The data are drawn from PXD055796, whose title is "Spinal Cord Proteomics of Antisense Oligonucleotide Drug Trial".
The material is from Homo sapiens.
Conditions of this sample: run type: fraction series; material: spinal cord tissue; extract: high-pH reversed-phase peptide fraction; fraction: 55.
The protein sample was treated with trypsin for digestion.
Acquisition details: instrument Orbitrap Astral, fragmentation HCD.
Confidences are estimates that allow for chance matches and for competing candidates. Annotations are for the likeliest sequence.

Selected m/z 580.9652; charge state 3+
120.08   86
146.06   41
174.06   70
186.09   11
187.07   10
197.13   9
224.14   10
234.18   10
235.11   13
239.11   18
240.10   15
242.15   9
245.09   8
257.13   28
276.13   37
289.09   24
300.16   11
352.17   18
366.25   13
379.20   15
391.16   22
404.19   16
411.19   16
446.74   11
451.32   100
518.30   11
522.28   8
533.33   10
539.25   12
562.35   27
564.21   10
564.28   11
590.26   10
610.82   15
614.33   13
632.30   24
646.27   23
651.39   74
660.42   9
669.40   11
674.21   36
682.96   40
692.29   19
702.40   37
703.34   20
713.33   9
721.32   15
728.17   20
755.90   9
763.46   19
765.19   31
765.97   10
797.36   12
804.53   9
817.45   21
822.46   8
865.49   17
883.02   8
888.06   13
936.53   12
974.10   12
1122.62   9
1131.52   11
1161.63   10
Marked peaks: y1 (451.32), y3 (651.39), y5 (865.49), y6 (936.53), b1 (174.06), b2 (289.09), b4 (564.21), y2-H2O (562.35), a1 (146.06), int(DFQ) (391.16), int(FQQ) (404.19), imm(F) (120.08)
ID: [+42.0106]-MDFQQLADVAEK[+304.2071], 99%
Molecular formula: C70[13C]7H122N16[15N]2O25S | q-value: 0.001 | From protein: Maturin (MTURN, Q8N3F0) | Species: Homo sapiens | Order not shown by the fragments: F3-Q4, Q5-L6, D8-V9, A10-E11